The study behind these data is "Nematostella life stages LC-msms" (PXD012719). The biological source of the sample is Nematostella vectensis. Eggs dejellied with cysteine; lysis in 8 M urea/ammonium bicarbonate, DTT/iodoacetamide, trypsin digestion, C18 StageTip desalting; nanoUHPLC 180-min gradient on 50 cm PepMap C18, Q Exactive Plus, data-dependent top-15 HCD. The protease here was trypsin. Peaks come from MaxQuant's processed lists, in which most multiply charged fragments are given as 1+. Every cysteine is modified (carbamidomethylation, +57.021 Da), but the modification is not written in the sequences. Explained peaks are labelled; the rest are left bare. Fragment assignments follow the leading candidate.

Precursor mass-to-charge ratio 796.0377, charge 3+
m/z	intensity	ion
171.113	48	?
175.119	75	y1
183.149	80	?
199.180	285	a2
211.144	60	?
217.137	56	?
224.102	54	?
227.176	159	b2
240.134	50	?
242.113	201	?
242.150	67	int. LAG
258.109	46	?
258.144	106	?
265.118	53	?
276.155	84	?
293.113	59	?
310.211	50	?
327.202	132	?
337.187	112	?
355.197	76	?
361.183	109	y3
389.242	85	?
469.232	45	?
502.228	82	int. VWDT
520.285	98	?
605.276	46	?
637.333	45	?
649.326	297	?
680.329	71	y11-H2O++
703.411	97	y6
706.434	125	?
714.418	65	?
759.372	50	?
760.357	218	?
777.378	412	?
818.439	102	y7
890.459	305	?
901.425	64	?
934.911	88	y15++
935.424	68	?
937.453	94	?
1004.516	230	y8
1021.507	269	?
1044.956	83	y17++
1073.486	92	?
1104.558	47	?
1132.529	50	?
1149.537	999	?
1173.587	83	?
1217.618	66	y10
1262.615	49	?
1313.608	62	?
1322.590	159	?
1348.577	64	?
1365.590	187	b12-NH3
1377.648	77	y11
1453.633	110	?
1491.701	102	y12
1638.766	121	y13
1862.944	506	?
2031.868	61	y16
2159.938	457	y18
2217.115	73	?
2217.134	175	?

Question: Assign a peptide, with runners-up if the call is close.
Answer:
#1 LLAGYDDFNCNVWDTLKGER	90%

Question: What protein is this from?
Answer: Uncharacterized protein (NEMVEDRAFT_v1g105798, A7S5Z1), residues 285 to 304.

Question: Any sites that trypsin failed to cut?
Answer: 1, C-terminal to K17.

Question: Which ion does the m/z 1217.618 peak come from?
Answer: m/z 1217.618 corresponds to y10, i.e. the last 10 residues (NVWDTLKGER), charge 1+.

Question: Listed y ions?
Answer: y1, y3, y6, y7, y8, y10, y11, y12, y13, y15, y16, y17 and y18.